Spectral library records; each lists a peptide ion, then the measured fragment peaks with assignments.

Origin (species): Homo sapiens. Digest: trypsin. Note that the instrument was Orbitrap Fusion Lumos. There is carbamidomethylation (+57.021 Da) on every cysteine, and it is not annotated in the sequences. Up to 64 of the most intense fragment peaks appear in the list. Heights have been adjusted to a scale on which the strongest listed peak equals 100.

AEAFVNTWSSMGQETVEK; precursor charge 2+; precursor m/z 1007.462
* 178.16:21
* 178.20:21
* 201.09:67 "b2"
* 272.13:74 "b3"
* 362.92:22
* 389.15:27
* 456.32:42
* 475.23:22
* 593.94:27
* 615.32:34
* 747.42:28
* 790.40:38 "y7"
* 795.40:29
* 921.44:35 "y8"
* 951.86:27
* 1095.51:100 "y10"
* 1281.60:41 "y11"
* 1310.47:30
* 1382.64:33 "y12"
* 1496.66:38 "y13"
* 1497.65:39
* 1595.71:49 "y14"
Certainty: very strong, 99%

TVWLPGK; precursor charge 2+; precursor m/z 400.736
* 87.05:4
* 88.04:14
* 101.07:8
* 110.07:19
* 120.08:26
* 127.05:6
* 129.10:28 "y1-H2O"
* 130.06:5
* 130.09:12 "y1-NH3"
* 132.08:6
* 136.07:5
* 143.12:7
* 145.06:7
* 147.11:20 "y1"
* 155.04:4
* 155.08:5 "int. PG"
* 157.13:4
* 158.09:4
* 159.09:39 "W immonium"
* 166.06:4
* 170.06:14
* 171.11:6
* 171.15:5
* 173.13:89 "a2"
* 175.12:21
* 186.12:7 "y2-H2O"
* 187.09:4
* 187.14:17
* 199.14:4
* 201.12:16 "b2"
* 202.08:5
* 204.13:34 "y2"
* 223.15:5
* 234.12:4
* 239.11:4
* 244.11:5
* 251.15:16
* 254.09:11
* 254.15:6
* 255.15:9
* 272.17:15
* 274.10:5
* 283.18:4 "y3-H2O"
* 295.12:4
* 301.19:100 "y3"
* 313.13:7
* 317.22:15
* 355.18:6
* 364.19:13
* 411.16:7
* 411.73:5
* 414.27:9 "y4"
* 456.26:4
* 489.27:6
* 491.78:7
* 506.23:4
* 516.29:11
* 524.25:5
* 528.32:6
* 585.32:10
* 590.31:14
* 600.35:7 "y5"
* 615.36:11
* 625.34:11
Certainty: very strong, 99%